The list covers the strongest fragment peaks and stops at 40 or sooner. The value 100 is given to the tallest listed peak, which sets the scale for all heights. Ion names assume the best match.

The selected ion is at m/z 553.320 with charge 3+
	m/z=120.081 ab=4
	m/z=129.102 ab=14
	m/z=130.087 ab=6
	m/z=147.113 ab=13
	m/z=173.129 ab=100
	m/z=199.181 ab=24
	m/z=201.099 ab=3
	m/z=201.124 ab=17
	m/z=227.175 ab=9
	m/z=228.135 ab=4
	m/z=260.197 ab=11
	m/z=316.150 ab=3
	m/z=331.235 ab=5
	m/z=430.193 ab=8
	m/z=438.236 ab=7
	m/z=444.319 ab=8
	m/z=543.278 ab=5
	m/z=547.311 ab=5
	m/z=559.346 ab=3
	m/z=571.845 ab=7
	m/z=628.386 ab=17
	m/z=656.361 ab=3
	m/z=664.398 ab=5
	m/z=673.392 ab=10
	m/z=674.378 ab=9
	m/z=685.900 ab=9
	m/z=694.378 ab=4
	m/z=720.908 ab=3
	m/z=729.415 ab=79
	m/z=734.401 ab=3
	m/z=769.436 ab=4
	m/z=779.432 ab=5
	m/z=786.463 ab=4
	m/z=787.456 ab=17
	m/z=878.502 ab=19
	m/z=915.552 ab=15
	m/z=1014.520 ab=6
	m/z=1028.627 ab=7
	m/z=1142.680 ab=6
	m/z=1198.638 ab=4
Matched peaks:
y1	147.113
y2	260.197
y3	331.235
y4	444.319
y5	559.346
y6	674.378
y7	787.456
y8	915.552
y10	1142.680
y10^2+	571.845
y11^2+	628.386
y12^2+	685.900
y13^2+	729.415
b2	201.124
y1-H2O	129.102
y1-NH3	130.087
y6-H2O	656.361
y13-NH3^2+	720.908
a2	173.129
precursor-H2O^3+	547.311
int. IN	228.135
int. LSD	316.150
int. SDIN	430.193
Best match: SLSDINLKIDDIALK
Chance of being right: 0.99
Runners-up: none
Calculated monoisotopic mass: 1656.9298 Da; Explained intensity: 74%; Bonds covered: 12 of 14; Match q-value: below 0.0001; Protein match: O-phosphoserine--tRNA(Cys) ligase (sepS, Q6LZE1); Position in protein: 499-513

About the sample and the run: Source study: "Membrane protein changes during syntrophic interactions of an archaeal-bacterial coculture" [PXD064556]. Species listed for the study: Nitratidesulfovibrio vulgaris str. Hildenborough and Methanococcus maripaludis S2. Conditions of this sample: treatment: monoculture; material: whole cells; medium: CCMA medium, anaerobic, 37 °C; time: stationary phase. The proteins had been digested by trypsin. Run on Orbitrap Exploris 480, fragmented with HCD.